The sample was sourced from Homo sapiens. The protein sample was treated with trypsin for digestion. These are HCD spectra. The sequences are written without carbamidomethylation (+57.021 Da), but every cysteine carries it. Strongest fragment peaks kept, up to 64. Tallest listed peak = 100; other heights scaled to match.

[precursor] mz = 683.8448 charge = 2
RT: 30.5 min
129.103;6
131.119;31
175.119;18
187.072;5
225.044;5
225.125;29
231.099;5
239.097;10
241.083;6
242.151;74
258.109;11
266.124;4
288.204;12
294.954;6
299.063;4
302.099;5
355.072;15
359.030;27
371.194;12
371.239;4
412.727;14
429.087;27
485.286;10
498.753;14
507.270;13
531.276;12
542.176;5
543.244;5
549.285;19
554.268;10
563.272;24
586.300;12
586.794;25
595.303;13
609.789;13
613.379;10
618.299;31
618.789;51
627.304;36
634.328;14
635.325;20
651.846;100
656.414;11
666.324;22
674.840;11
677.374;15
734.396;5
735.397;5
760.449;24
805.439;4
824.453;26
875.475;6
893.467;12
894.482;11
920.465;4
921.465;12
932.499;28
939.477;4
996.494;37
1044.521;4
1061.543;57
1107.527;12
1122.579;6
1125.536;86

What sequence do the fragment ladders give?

The precursor, m/z 683.8448 with charge state 2+, has neutral mass 1365.675 Da.

y ladder from the C-terminus, baseline water + proton = 19.018:
y1 175.119: +156.101 = R
y2 288.204: +113.085 = L/I
y4 549.285: +261.081 = maybe C(+57.02) + T, or M(+15.99) + N; order not shown
y5 677.374: +128.089 = K
y6 824.453: +147.079 = F
y7 939.477: +115.024 = D
y8 996.494: +57.017 = G
y9 1125.536: +129.042 = E
Interval from the last y ion to the full peptide (MH+): 241.15 = maybe L/I + Q; order not shown

Reading the b ions from the N-terminus, with a proton (1.007) as the start:
b2 242.151: +241.144 = maybe L/I + Q; order not shown
b3 371.194: +129.043 = E
b5 543.244: +172.050 = maybe D + G; order not shown

That gives (241.144 Da)EGDFK(261.081 Da)LR; these steps do not settle the rest. L stands for leucine or isoleucine, which have the same mass.

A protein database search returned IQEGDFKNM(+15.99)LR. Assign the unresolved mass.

- IQ: calculated 241.143, observed 241.144
- NM(+15.99): calculated 261.078, observed 261.081
Its calculated mass is 1365.671 Da, and the precursor gives 1365.675.

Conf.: 99%
Fragment ions: 175.119 (y1+); 187.072 (EG internal); 225.125 (b2-NH3+); 242.151 (b2+); 258.109 (QE internal); 288.204 (y2+); 302.099 (EGD internal); 371.194 (b3+); 371.239 (y3-CH4SO+); 412.727 (y6++); 485.286 (y4-CH4SO+); 498.753 (y8++); 531.276 (y4-H2O+); 543.244 (b5+); 549.285 (y4+); 554.268 (y9-H2O++); 563.272 (y9++); 595.303 (y10-CH4SO++); 613.379 (y5-CH4SO+); 618.299 (y10-H2O++); 618.789 (y10-NH3++); 627.304 (y10++); 651.846 (precursor-CH4SO++); 674.840 (precursor-H2O++); 677.374 (y5+); 760.449 (y6-CH4SO+); 824.453 (y6+); 875.475 (y7-CH4SO+); 921.465 (y7-H2O+); 932.499 (y8-CH4SO+); 939.477 (y7+); 996.494 (y8+); 1061.543 (y9-CH4SO+); 1107.527 (y9-H2O+); 1125.536 (y9+)